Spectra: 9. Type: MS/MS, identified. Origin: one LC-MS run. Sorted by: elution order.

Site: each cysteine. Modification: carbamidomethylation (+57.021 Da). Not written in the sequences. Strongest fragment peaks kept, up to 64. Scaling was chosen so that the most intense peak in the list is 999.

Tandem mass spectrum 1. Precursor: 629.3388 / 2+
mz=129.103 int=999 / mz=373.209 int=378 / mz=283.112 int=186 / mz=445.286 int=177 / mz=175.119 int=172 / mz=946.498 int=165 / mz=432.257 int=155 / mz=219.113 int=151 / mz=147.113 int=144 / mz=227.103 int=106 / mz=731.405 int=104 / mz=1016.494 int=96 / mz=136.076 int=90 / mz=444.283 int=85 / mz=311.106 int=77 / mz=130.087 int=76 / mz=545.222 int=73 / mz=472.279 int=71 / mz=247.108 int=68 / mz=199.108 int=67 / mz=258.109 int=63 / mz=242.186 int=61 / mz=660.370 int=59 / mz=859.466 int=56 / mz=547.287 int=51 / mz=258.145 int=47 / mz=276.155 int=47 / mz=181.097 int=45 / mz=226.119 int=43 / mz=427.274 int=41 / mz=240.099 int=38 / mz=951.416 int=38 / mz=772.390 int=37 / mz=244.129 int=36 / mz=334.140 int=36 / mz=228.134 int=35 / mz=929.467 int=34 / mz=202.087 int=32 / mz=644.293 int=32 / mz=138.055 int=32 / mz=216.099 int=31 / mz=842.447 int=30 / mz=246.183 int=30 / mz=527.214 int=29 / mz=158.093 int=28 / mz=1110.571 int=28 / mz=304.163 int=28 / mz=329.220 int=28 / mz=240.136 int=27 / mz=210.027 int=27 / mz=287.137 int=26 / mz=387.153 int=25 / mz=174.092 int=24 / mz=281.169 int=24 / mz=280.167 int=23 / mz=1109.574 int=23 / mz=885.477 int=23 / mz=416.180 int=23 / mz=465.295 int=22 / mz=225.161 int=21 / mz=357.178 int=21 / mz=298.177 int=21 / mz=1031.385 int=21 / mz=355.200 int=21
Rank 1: LKSAEQEVPEK
Estimated confidence: confident
Could also be: none
Modifications: none; Theoretical neutral mass: 1256.6612 Da; Error: +1.4 ppm; Measured neutral mass: 1256.663 Da; Order taken from the database: L1-K2, A4-E7
Annotated peaks: y1 at 147.113, y2 at 276.155, y3 at 373.209, y4 at 472.279, y8 at 929.467, y9 at 1016.494, b2 at 242.186, b3 at 329.220, b8 at 885.477, y1-H2O at 129.103, y1-NH3 at 130.087, y2-H2O at 258.145, y3-H2O at 355.200, b2-NH3 at 225.161, b10-H2O^2 at 547.287, internal QEV at 357.178, internal EQE at 387.153, internal SAEQ at 416.180

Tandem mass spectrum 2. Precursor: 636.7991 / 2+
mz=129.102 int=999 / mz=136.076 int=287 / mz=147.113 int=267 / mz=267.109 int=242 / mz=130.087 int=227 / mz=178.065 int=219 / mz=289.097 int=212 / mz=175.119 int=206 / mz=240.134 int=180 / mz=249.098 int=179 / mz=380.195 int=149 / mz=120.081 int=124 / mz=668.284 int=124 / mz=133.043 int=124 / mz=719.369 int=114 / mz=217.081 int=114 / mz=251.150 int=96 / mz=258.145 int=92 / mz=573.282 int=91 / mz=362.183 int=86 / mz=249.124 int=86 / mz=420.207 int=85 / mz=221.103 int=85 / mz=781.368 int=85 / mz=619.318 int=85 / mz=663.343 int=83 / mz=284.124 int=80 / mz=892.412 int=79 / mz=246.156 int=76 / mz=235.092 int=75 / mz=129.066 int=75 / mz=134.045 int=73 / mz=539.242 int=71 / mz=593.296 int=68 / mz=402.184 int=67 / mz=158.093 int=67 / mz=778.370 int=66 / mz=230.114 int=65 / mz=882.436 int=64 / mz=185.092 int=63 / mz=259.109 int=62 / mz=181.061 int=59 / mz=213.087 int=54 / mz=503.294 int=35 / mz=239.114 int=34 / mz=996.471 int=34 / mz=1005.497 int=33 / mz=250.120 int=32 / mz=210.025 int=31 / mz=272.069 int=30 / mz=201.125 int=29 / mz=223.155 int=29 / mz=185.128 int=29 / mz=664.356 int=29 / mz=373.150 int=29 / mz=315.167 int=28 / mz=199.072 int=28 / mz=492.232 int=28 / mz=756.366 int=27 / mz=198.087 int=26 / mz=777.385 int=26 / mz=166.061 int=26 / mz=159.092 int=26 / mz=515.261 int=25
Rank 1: CQIHELKETD
Estimated confidence: fairly confident
Could also be: none
Modifications: only the fixed ones; Theoretical neutral mass: 1271.5816 Da; Error: +1.6 ppm; Measured neutral mass: 1271.584 Da; Order taken from the database: C1-Q2, K7-E8
Annotated peaks: y1 at 134.045, y2 at 235.092, y4 at 492.232, b2 at 289.097, b3 at 402.184, b4 at 539.242, b5 at 668.284, b6 at 781.368, y2-H2O at 217.081, b2-NH3 at 272.069, a1 at 133.043

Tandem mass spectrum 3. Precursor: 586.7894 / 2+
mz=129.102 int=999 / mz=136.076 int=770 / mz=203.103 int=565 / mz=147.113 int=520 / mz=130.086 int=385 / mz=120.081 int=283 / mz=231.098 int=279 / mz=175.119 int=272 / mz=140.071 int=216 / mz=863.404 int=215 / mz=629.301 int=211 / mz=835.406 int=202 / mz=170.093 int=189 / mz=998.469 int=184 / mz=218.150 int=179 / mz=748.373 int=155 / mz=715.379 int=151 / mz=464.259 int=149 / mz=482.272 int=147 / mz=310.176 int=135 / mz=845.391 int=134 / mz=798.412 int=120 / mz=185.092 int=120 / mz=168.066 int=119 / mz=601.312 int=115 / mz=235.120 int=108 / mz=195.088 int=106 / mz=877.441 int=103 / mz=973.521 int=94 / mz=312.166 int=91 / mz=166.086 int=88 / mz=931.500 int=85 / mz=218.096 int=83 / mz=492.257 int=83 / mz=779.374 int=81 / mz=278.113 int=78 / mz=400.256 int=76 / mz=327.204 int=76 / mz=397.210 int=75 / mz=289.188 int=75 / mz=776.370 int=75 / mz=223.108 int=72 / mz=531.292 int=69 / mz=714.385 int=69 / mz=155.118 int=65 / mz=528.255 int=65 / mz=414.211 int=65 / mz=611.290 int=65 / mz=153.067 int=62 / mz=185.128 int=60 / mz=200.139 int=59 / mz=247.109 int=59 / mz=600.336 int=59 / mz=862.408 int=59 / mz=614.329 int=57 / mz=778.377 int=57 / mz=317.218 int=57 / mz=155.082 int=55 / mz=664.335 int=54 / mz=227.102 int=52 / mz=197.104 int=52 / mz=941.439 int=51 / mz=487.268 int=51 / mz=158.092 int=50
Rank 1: GRAENTFSYK
Estimated confidence: confident
Could also be: none
Modifications: none; Theoretical neutral mass: 1171.5622 Da; Error: +1.8 ppm; Measured neutral mass: 1171.564 Da; Order taken from the database: G1-E4
Annotated peaks: y1 at 147.113, y2 at 310.176, y3 at 397.210, b4 at 414.211, b5 at 528.255, b6 at 629.301, b7 at 776.370, b8 at 863.404, y1-H2O at 129.102, y1-NH3 at 130.086, y8-H2O at 941.439, b2-NH3 at 197.104, b6-H2O at 611.290, b8-H2O at 845.391, a6 at 601.312, a7 at 748.373, a8 at 835.406, Imm-F at 120.081, Imm-Y at 136.076

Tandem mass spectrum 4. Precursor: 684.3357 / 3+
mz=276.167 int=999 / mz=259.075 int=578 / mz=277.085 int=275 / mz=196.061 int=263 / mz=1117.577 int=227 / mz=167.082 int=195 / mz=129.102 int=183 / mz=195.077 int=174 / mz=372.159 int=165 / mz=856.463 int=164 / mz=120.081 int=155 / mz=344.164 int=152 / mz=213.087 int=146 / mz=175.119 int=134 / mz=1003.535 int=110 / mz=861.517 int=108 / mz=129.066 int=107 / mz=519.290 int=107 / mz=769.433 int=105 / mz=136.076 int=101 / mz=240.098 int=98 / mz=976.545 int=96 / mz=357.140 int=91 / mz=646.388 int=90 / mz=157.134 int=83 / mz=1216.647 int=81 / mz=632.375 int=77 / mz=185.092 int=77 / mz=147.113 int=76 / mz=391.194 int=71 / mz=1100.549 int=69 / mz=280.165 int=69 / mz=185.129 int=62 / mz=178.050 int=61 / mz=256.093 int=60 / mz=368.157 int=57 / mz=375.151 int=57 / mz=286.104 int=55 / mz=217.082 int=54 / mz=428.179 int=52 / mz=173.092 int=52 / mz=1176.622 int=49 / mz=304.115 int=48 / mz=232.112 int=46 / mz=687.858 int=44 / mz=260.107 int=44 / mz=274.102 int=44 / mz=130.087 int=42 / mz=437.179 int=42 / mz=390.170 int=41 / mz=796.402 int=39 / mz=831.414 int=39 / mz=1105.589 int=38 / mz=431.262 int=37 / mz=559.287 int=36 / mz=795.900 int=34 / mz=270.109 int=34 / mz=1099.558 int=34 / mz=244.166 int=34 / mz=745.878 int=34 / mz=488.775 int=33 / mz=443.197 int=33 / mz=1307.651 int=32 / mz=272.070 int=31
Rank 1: EM[Oxidation]IATDSAVNFSHIKDTR
Estimated confidence: confident
Could also be: none
Modifications: oxidation on M2; Theoretical neutral mass: 2049.9790 Da; Error: +3.1 ppm; Measured neutral mass: 2049.985 Da; Order taken from the database: E1-M2, T5-D6, S7-A8
Annotated peaks: y1 at 175.119, y2 at 276.167, y3 at 391.194, y4 at 519.290, y5 at 632.375, y6 at 769.433, y7 at 856.463, y8 at 1003.535, y9 at 1117.577, y9^2 at 559.287, y10 at 1216.647, y12^2 at 687.858, y14^2 at 795.900, y15^2 at 831.414, b2 at 277.085, b3 at 390.170, y9-H2O at 1099.558, y9-NH3 at 1100.549, b2-CH4SO at 213.087, b2-H2O at 259.075, b3-H2O at 372.159, b4-H2O at 443.197, internal IA-CO at 157.134, internal AT at 173.092, internal IA at 185.129, internal TD at 217.082, internal DSA-H2O at 256.093, internal DSA at 274.102, internal TDS-H2O at 286.104, internal TDS at 304.115, internal ATDS at 375.151, Imm-F at 120.081, y14^2+i at 796.402

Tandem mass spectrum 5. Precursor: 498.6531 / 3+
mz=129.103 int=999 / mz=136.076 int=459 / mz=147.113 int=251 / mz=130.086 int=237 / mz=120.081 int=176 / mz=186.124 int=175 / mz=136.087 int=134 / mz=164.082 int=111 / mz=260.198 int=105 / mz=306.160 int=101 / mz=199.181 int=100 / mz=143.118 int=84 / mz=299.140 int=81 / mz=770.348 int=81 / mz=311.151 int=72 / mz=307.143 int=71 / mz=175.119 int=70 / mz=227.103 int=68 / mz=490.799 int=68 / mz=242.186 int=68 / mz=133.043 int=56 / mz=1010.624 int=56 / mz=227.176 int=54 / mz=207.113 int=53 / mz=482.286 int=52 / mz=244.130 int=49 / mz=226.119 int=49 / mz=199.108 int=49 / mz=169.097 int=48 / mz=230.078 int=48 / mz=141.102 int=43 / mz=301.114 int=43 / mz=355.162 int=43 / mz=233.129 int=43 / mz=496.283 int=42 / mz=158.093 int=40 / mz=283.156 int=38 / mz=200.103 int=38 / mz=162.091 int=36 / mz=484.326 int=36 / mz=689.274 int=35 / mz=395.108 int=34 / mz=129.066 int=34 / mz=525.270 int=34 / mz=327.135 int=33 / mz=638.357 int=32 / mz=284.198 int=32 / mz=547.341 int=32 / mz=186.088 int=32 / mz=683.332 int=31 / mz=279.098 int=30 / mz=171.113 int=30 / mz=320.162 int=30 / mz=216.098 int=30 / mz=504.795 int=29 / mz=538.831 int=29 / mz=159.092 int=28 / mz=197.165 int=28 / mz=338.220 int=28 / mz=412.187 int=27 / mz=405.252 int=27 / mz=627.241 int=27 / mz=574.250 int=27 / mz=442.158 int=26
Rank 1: KGLGKPEQGILLLK
Estimated confidence: fairly confident
Could also be: none
Modifications: none; Theoretical neutral mass: 1492.9341 Da; Error: +2.3 ppm; Measured neutral mass: 1492.937 Da; Order taken from the database: K1-G2, L3-K5, P6-I10
Annotated peaks: y1 at 147.113, y2 at 260.198, y9 at 1010.624, b2 at 186.124, b5 at 484.326, b10^2 at 504.795, y1-H2O at 129.103, y1-NH3 at 130.086, y2-H2O at 242.186, b2-NH3 at 169.097, b3-H2O^2 at 141.102, b4-H2O at 338.220, b10-NH3^2 at 496.283, internal GIL at 284.198, internal PEQ at 355.162, internal PEQGI at 525.270, internal PEQGIL at 638.357

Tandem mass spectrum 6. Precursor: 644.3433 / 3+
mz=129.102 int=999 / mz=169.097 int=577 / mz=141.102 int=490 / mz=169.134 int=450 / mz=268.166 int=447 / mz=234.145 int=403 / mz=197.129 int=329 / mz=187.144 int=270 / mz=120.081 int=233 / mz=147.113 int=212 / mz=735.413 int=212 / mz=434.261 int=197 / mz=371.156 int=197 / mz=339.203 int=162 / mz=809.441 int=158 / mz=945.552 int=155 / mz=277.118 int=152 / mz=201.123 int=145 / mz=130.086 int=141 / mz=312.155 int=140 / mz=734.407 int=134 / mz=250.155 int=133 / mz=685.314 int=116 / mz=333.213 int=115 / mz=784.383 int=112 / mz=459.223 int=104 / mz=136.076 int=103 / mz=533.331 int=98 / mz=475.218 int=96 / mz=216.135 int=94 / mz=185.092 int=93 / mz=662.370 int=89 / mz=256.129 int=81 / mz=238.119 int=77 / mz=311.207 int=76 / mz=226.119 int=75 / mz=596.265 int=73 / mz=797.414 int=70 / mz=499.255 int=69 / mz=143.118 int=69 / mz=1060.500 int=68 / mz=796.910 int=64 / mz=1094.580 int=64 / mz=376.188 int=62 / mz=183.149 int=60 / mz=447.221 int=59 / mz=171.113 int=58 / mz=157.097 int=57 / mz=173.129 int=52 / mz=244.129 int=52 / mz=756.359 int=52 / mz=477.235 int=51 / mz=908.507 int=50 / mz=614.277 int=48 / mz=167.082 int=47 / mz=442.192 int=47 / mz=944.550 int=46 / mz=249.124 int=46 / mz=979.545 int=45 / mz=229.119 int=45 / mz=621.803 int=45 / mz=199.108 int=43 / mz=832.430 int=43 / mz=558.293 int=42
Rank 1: APVAPSADKDAVFEVTVSK
Estimated confidence: confident
Could also be: none
Modifications: none; Theoretical neutral mass: 1930.0048 Da; Error: +1.7 ppm; Measured neutral mass: 1930.008 Da; Order taken from the database: A1-P2, P5-K9
Annotated peaks: y1 at 147.113, y2 at 234.145, y3 at 333.213, y4 at 434.261, y5 at 533.331, y6 at 662.370, y7 at 809.441, y8 at 908.507, y9 at 979.545, y10 at 1094.580, y15^2 at 796.910, y16^2 at 832.430, b2 at 169.097, b3 at 268.166, b4 at 339.203, y1-H2O at 129.102, y1-NH3 at 130.086, y2-H2O at 216.135, b3-H2O at 250.155, a2 at 141.102, a4 at 311.207, internal VA-CO at 143.118, internal PS-CO at 157.097, internal PS-H2O at 167.082, internal PV-CO at 169.134, internal VA at 171.113, internal VT-CO at 173.129, internal PS at 185.092, internal PV at 197.129, internal VT at 201.123, internal EV at 229.119, internal APS-H2O at 238.119, internal DK at 244.129, internal FE-CO at 249.124, internal APS at 256.129, internal FE at 277.118, internal PSAD at 371.156, internal VFE at 376.188, internal AVFE at 447.221, internal FEVT at 477.235, internal PSADK at 499.255, internal PSADKD at 614.277, Imm-F at 120.081, y15^2+i at 797.414

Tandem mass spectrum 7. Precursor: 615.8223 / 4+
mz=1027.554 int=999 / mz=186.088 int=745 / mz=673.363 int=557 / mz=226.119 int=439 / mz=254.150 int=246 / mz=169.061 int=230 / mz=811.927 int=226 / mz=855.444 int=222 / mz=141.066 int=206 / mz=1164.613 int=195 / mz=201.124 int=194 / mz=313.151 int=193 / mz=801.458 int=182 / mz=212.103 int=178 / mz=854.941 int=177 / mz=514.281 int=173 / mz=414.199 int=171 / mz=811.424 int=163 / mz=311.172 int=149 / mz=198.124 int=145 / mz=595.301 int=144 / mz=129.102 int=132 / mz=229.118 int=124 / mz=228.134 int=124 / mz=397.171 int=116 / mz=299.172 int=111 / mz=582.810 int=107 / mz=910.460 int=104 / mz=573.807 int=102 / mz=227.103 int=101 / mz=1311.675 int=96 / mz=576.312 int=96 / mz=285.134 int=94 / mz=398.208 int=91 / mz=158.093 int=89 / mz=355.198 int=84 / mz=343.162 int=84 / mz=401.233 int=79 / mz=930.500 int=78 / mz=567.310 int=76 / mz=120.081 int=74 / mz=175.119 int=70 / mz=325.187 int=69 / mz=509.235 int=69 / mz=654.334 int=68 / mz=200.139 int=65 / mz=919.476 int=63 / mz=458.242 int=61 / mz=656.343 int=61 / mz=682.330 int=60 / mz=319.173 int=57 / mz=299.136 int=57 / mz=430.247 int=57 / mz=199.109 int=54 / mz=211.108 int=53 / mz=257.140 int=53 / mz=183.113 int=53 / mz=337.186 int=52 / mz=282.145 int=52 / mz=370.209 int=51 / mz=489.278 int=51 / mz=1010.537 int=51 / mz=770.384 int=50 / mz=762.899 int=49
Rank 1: ANLDLPQSPNVFHPEKPSAVGSR
Estimated confidence: confident
Could also be: none
Modifications: none; Theoretical neutral mass: 2459.2557 Da; Error: +1.8 ppm; Measured neutral mass: 2459.260 Da; Order taken from the database: A1-N2, L5-Q7, N10-V11, A19-V20, G21-S22
Annotated peaks: y1 at 175.119, y3 at 319.173, y5 at 489.278, y6 at 576.312, y7 at 673.363, y7^2 at 337.186, y8 at 801.458, y8^2 at 401.233, y9 at 930.500, y10 at 1027.554, y10^2 at 514.281, y11 at 1164.613, y11^2 at 582.810, y12 at 1311.675, y12^2 at 656.343, y14^2 at 762.899, y15^2 at 811.424, y16^2 at 854.941, b2 at 186.088, b3 at 299.172, b4 at 414.199, y11-H2O^2 at 573.807, y17-NH3^2 at 910.460, b2-NH3 at 169.061, b3-NH3 at 282.145, b4-NH3 at 397.171, a2 at 158.093, internal PQ-CO at 198.124, internal PE-CO at 199.109, internal NL-CO at 200.139, internal LD-CO at 201.124, internal PN at 212.103, internal PQ at 226.119, internal PE at 227.103, internal NL at 228.134, internal LD at 229.118, internal FH-CO at 257.140, internal FH at 285.134, internal SPN at 299.136, internal PNV at 311.172, internal PQS at 313.151, internal NLD at 343.162, internal PEK at 355.198, internal PNVF at 458.242, internal PNVFH at 595.301, Imm-F at 120.081, y15^2+i at 811.927, y16^2+i at 855.444

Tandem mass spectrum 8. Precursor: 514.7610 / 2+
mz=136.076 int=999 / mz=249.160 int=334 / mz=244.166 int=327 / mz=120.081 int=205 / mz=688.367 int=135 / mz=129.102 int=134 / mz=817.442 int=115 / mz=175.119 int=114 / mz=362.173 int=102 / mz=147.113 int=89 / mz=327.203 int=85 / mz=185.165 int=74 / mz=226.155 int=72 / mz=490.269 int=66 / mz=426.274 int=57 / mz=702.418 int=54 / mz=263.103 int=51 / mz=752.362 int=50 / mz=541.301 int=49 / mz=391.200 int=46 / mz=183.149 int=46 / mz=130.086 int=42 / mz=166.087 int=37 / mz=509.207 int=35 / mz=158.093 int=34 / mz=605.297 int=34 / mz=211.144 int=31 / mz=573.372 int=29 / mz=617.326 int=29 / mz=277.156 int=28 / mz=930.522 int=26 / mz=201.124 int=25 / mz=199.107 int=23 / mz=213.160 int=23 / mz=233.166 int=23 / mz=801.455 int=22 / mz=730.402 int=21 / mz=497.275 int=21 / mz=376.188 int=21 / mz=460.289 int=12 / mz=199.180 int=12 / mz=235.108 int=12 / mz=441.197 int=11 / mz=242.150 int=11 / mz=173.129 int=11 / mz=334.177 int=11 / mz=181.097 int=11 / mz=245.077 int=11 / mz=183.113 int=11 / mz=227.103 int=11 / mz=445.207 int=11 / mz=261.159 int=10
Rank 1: YLFDVM[Oxidation]PK
Estimated confidence: confident
Could also be: none
Modifications: oxidation on M6; Theoretical neutral mass: 1027.5049 Da; Error: +2.5 ppm; Measured neutral mass: 1027.507 Da; Order taken from the database: Y1-L2
Annotated peaks: y1 at 147.113, y2 at 244.166, y3 at 391.200, y4 at 490.269, y5 at 605.297, y6 at 752.362, b2 at 277.156, y1-H2O at 129.102, y1-NH3 at 130.086, y2-H2O at 226.155, y3-CH4SO at 327.203, y4-CH4SO at 426.274, y5-CH4SO at 541.301, y6-CH4SO at 688.367, y7-CH4SO at 801.455, a2 at 249.160, internal LF-CO at 233.166, internal FD-CO at 235.108, internal LF at 261.159, internal FD at 263.103, internal FDV at 362.173, internal LFD at 376.188, internal FDVM[Oxidation] at 509.207, Imm-F at 120.081, Imm-Y at 136.076

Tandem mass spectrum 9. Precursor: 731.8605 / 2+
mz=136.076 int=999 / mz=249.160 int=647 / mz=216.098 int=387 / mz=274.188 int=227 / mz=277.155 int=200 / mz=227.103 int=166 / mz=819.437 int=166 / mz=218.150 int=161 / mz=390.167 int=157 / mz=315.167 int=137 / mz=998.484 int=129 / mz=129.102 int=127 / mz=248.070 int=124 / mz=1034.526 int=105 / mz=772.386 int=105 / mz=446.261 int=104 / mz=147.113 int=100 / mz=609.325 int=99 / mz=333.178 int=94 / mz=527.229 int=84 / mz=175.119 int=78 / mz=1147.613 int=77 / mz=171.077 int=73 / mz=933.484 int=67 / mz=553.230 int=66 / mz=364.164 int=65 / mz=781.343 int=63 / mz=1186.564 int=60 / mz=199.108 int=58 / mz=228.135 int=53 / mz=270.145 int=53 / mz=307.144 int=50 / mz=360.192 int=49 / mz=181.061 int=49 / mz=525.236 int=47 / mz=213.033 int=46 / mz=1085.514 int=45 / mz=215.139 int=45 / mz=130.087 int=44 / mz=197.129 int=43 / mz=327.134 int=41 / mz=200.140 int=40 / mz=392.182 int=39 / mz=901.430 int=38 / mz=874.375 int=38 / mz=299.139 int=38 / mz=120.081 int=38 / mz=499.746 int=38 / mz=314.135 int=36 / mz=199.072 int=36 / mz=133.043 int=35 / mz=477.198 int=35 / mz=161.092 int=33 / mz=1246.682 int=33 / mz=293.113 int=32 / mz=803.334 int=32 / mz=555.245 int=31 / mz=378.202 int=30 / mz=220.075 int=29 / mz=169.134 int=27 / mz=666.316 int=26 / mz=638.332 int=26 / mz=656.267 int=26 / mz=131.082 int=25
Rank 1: YLTSPEYYLDAK
Estimated confidence: confident
Could also be: none
Modifications: none; Theoretical neutral mass: 1461.7028 Da; Error: +2.5 ppm; Measured neutral mass: 1461.706 Da; Order taken from the database: Y1-L2
Annotated peaks: y1 at 147.113, y2 at 218.150, y3 at 333.178, y4 at 446.261, y5 at 609.325, y6 at 772.386, y7 at 901.430, y8 at 998.484, y8^2 at 499.746, y9 at 1085.514, y10 at 1186.564, b2 at 277.155, b3 at 378.202, y1-H2O at 129.102, y1-NH3 at 130.087, y2-H2O at 200.140, y3-H2O at 315.167, b3-H2O at 360.192, a2 at 249.160, internal LT-H2O at 197.129, internal PE-CO at 199.108, internal LT at 215.139, internal PE at 227.103, internal EY at 293.113, internal YY-CO at 299.139, internal SPE at 314.135, internal YY at 327.134, internal PEY at 390.167, internal YLD at 392.182, internal SPEY at 477.198, internal PEYY at 553.230, internal YYLD at 555.245, internal PEYYL at 666.316, internal PEYYLD at 781.343, Imm-Y at 136.076

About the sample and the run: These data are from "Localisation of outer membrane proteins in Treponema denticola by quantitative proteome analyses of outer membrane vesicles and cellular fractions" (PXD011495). The sample was prepared from Treponema denticola ATCC 35405. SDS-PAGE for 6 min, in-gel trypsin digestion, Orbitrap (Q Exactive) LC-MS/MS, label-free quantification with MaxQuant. Conditions of this sample: strain: ATCC 35405. The proteins were cleaved with trypsin. Instrument and fragmentation method: Q Exactive, HCD.